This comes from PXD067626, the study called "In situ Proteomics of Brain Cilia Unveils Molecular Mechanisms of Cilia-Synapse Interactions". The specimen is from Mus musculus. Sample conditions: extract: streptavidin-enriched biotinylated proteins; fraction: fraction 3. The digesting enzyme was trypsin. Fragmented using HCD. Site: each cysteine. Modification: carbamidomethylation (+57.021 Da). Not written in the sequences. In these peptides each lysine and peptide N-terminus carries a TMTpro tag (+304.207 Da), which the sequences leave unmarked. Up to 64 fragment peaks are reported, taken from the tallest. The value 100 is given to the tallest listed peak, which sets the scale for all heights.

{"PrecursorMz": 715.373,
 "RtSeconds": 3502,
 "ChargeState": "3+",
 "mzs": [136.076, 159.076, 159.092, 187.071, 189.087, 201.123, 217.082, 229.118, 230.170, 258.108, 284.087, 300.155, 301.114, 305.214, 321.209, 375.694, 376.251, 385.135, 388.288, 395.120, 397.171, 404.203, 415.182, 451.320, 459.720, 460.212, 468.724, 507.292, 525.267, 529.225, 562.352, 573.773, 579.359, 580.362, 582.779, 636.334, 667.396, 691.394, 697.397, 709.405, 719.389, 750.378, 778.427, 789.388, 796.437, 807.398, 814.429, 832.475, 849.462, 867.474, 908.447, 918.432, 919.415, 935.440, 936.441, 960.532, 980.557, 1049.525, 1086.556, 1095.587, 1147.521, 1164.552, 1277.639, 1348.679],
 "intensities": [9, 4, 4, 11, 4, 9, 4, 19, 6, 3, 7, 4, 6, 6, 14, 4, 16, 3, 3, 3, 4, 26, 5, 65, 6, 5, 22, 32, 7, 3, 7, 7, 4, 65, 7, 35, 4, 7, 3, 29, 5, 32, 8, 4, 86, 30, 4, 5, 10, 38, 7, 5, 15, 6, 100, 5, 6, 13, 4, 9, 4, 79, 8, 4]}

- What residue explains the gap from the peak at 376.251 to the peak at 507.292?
  The interval measures 131.041 and matches methionine (M), residue mass 131.040.

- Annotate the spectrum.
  {"b6": 936.441, "y4": 796.437, "b8": 1164.552, "y1": 451.320, "y2": 580.362, "y5": 867.474, "b3": 636.334, "b2": 507.292, "b4": 750.378, "b5": 807.398, "y3": 709.405, "int(ID)": 229.118, "b1": 376.251, "b6-17": 919.415, "b7": 1049.525, "int(GE)": 187.071, "y5-18": 849.462, "y7": 1095.587, "int(ID-28)": 201.123, "b9": 1277.639, "y4-18": 778.427, "y3-18": 691.394, "y2-18": 562.352, "a6": 908.447, "tag ion": 305.214, "int(ENG)": 301.114, "y6": 980.557, "b6-18": 918.432, "int(GEID)": 415.182, "int(SE)": 217.082, "int(AS)": 159.076, "b8-17": 1147.521, "int(SE-28)": 189.087, "b10": 1348.679, "int(GEI)": 300.155, "b5-18": 789.388}

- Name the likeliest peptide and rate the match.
  AMENGEIDLASEEK - confident

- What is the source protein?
  Oxysterol-binding protein-related protein 1 (Osbpl1a, Q91XL9), residues 880 to 893.

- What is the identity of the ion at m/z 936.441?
  The ion b6 accounts for m/z 936.441: the first 6 residues (AMENGE), charge 1+.

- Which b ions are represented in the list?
  b1, b2, b3, b4, b5, b6, b7, b8, b9 and b10.

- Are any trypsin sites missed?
  It has none.